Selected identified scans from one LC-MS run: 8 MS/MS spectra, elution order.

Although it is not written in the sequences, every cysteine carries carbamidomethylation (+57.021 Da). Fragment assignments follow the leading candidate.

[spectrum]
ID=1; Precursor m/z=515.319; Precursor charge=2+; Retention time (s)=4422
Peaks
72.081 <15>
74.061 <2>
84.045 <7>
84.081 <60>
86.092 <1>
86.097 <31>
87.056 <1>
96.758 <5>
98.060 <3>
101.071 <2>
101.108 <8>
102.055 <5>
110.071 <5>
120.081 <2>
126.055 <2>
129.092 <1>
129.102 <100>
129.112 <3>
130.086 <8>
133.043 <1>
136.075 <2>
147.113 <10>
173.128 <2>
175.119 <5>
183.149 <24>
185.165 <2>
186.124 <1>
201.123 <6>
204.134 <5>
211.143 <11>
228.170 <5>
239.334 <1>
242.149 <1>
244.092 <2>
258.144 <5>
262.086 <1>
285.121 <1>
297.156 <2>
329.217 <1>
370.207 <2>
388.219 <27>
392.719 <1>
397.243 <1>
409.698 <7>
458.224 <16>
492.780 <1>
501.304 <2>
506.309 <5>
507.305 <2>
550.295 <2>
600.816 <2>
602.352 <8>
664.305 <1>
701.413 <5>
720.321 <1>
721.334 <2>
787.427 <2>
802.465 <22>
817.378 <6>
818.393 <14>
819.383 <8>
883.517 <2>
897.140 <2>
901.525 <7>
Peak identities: 147.113 [y1 +K], 204.134 [y2 +G], 388.219 [y4 +PS], 501.304 [y5 +L], 602.352 [y6 +T], 701.413 [y7 +V], 802.465 [y8 +T], 901.525 [y9 +V], 228.170 [b2 +KV], 329.217 [b3 +T], 883.517 [b9], 129.102 [y1-18], 130.086 [y1-17], 186.124 [y2-18], 370.207 [y4-18], 242.149 [y5-18^2], 211.143 [b2-17], 101.108 [a1], 506.309 [prec-18^2], 72.081 [imm(V)], 74.061 [imm(T)], 84.081 [imm(K-17)], 86.097 [imm(L/I)]
Ranked matches: {"KVTVTLPSGK": "99%"}
From protein: MAM domain-containing protein (TRIADDRAFT_64188, B3S5U0)
Measured neutral mass: 1028.623 Da
Order not fixed by the main ion series: P7-S8

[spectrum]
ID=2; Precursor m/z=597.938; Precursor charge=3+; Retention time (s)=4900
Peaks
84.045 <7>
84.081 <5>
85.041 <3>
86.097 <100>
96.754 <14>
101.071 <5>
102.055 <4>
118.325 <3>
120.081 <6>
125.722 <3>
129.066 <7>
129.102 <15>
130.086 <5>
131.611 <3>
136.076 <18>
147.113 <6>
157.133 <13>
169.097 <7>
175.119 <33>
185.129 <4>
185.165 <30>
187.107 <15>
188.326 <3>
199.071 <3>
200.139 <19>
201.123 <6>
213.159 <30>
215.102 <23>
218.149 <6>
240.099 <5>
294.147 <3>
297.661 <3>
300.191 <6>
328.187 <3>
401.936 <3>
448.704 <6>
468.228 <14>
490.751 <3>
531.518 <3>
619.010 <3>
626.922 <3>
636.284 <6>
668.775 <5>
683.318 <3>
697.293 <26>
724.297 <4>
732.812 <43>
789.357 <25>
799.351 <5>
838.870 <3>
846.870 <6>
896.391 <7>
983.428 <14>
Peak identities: 175.119 [y1 +R], 468.228 [y7^2], 697.293 [y12^2], 732.812 [y13^2 +A], 789.357 [y14^2 +I], 846.870 [y15^2 +D], 215.102 [b2 +VD], 328.187 [b3 +I], 724.297 [y13-17^2], 187.107 [a2], 300.191 [a3], 101.071 [internal AG-28], 129.066 [internal AG], 157.133 [internal IA-28], 185.129 [internal IA], 86.097 [imm(L/I)], 120.081 [imm(F)]
Ranked matches: {"VDIAGGDNDRNNFNDR": "90%"}
From protein: RRM domain-containing protein (TRIADDRAFT_53556, B3RPI6)
Measured neutral mass: 1790.792 Da
Order not fixed by the main ion series: G5-D9, R10-D15

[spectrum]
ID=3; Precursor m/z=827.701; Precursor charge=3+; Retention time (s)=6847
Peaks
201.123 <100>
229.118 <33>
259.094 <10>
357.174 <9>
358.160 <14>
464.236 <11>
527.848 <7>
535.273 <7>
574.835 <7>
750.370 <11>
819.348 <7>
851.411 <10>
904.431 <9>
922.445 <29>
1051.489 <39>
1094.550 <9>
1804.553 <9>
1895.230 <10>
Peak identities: 464.236 [y4], 535.273 [y5 +A], 750.370 [y7 +SQ], 851.411 [y8 +T], 922.445 [y9 +A], 1051.489 [y10 +E], 229.118 [b2 +DI], 358.160 [b3 +E], 904.431 [y9-18], 201.123 [a2], 259.094 [internal EE], 357.174 [internal QVE]
Ranked matches: {"DIEESDSNNAQQVEATSQATSEK": "90%"}
From protein: B30.2/SPRY domain-containing protein (TRIADDRAFT_61890, B3SC93)
Measured neutral mass: 2480.081 Da
Order not fixed by the main ion series: D1-I2, E4-V13, S17-Q18, T20-K23

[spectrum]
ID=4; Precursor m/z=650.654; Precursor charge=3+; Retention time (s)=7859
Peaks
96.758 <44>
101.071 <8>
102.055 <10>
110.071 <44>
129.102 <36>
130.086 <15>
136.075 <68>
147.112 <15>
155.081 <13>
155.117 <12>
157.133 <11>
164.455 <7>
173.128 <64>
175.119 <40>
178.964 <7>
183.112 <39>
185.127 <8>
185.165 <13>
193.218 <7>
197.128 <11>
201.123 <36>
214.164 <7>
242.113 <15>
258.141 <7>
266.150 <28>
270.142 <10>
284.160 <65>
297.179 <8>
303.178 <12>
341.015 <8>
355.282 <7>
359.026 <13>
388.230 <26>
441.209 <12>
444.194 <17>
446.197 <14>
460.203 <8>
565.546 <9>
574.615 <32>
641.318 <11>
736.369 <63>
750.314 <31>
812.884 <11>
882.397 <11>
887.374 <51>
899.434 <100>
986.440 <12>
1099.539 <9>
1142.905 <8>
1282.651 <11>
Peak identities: 175.119 [y1 +R], 388.230 [y4 +GVG], 750.314 [y7 +CSD], 887.374 [y8 +H], 444.194 [y8^2], 986.440 [y9 +V], 641.318 [y12^2 +PVV], 812.884 [y16^2], 574.615 [y17^3 +P], 201.123 [a2], 242.113 [internal PGS], 441.209 [internal PGSQA], 101.071 [imm(Q)], 110.071 [imm(H)]
Ranked matches: {"IDPGSQAPVVVHCSDGVGR": "90%"}
From protein: Tyrosine-protein phosphatase non-receptor type 23 (TRIADDRAFT_60390, B3S834)
Measured neutral mass: 1948.940 Da
Order not fixed by the main ion series: I1-D2, G4-A7, P8-V10, C13-D15, G16-G18

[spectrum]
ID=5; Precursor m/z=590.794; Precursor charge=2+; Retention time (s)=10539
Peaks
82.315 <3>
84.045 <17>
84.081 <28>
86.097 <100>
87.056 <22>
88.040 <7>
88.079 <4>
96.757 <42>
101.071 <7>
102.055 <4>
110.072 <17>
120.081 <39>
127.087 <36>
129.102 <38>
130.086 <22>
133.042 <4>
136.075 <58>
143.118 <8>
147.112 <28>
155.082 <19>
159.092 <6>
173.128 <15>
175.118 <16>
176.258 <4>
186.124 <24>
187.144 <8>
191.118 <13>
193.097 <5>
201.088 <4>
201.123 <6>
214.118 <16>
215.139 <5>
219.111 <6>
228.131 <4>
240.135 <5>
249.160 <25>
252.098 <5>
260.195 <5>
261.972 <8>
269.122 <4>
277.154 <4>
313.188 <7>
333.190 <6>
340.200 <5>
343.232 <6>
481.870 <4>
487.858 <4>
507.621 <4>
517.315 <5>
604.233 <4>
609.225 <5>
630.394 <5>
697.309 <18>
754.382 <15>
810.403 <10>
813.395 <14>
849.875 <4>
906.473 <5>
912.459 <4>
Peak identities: 147.112 [y1 +K], 333.190 [y2 +W], 813.395 [y6], 912.459 [y7 +V], 155.082 [b2 +GP], 269.122 [b3 +N], 129.102 [y1-18], 130.086 [y1-17], 252.098 [b3-17], 127.087 [a2], 84.081 [imm(K-17)], 86.097 [imm(L/I)], 87.056 [imm(N)], 136.075 [imm(Y)], 159.092 [imm(W)]
Ranked matches: {"GPNVM(+15.99)LGYWK": "98%"}
From protein: 4-coumarate--CoA ligase (TRIADDRAFT_37979, B3S1W0)
Measured neutral mass: 1179.573 Da
Order not fixed by the main ion series: G1-P2, M5-Y8

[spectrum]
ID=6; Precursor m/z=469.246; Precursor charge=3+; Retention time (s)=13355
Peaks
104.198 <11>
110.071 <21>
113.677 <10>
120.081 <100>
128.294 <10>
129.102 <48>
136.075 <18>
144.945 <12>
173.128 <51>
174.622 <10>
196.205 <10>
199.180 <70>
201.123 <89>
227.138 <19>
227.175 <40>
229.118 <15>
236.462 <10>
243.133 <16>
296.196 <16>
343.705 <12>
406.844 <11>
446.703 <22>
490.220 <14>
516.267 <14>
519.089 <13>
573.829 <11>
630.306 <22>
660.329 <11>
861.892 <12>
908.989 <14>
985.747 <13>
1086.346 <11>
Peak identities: 516.267 [y4], 630.306 [y6 +GG], 446.703 [y8^2 +FD], 490.220 [y9^2 +S], 201.123 [b2 +LS], 296.196 [b3-18], 173.128 [a2], 199.180 [internal IL-28], 227.175 [internal IL], 110.071 [imm(H)], 120.081 [imm(F)]
Ranked matches: {"LSILSFDGGFHGR": "90%"}
From protein: (S)-3-amino-2-methylpropionate transaminase (TRIADDRAFT_60215, B3S7M1)
Measured neutral mass: 1404.716 Da
Order not fixed by the main ion series: L1-S2, F6-D7, F10-R13

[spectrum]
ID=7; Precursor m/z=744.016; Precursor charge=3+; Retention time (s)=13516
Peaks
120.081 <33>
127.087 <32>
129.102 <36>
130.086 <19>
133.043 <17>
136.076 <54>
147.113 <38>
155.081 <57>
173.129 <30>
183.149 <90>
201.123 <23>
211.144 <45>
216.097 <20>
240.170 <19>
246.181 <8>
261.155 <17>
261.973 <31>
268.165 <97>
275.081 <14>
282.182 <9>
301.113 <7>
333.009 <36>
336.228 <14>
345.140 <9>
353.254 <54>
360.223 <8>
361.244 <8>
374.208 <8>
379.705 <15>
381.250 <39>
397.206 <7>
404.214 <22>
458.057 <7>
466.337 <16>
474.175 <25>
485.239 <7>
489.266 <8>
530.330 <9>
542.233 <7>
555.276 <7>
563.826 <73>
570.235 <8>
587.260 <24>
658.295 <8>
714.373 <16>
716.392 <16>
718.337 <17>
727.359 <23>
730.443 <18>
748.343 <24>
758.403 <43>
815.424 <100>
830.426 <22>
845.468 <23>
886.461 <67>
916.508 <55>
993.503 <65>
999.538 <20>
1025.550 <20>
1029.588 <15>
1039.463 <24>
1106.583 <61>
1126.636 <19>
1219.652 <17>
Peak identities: 147.113 [y1 +K], 404.214 [y4 +AGE], 748.343 [y7 +SQE], 1039.463 [y9 +YQ], 216.097 [b2 +TN], 345.140 [b3 +E], 555.276 [b5 +PL], 718.337 [b6 +Y], 129.102 [y1-18], 130.086 [y1-17], 133.043 [imm(C(cam))], 136.076 [imm(Y)]
Ranked matches: {"TNEPLYLCSIYQSQEAGEK": "90%"}
From protein: Angiotensin-converting enzyme (TRIADDRAFT_37492, B3RUA8)
Measured neutral mass: 2229.026 Da
Order not fixed by the main ion series: T1-N2, P4-L5, L7-I10, Y11-Q12, S13-E15, A16-E18
Likely co-fragmented peptide: GPLIIYNADNGIVK [z=2] - 155.081 [b2], 246.181 [y2], 268.165 [b3], 381.250 [b4], 530.330 [y5], 716.392 [y7], 993.503 [y9], 1106.583 [y10]

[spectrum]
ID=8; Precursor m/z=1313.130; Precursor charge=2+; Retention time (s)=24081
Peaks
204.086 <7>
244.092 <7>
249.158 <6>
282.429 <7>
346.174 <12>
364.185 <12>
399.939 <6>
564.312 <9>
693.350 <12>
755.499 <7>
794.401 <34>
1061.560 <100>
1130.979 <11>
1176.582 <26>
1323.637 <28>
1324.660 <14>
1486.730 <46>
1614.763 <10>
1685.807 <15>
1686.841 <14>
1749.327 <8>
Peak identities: 564.312 [y4], 693.350 [y5 +E], 794.401 [y6 +T], 1061.560 [y9 +PAV], 1176.582 [y10 +D], 1323.637 [y11 +F], 1486.730 [y12 +Y], 1614.763 [y13 +Q], 1685.807 [y14 +A], 364.185 [b3 +IYS], 346.174 [b3-18], 249.158 [a2], 244.092 [internal NE]
Ranked matches: {"IYSLNEGYAQYFDPAVTEFLER": "90%"}
From protein: Fructose-1,6-bisphosphatase isozyme 2 (TRIADDRAFT_37385, B3RSK4)
Measured neutral mass: 2624.245 Da
Order not fixed by the main ion series: I1-S3, L4-Y8, P14-V16, F19-R22

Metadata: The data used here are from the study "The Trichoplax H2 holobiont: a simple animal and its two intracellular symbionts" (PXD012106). The analysed material came from Trichoplax sp. H2. Metaproteomics of whole Trichoplax H2 animals hosting two intracellular bacterial symbionts. Pooled samples of 10 or 30 individuals were analysed to characterise symbiont physiology. No experimental contrast between conditions is designed. The sample: material: whole animals. Protease for the digest: trypsin. Spectra were recorded on Q Exactive using HCD fragmentation.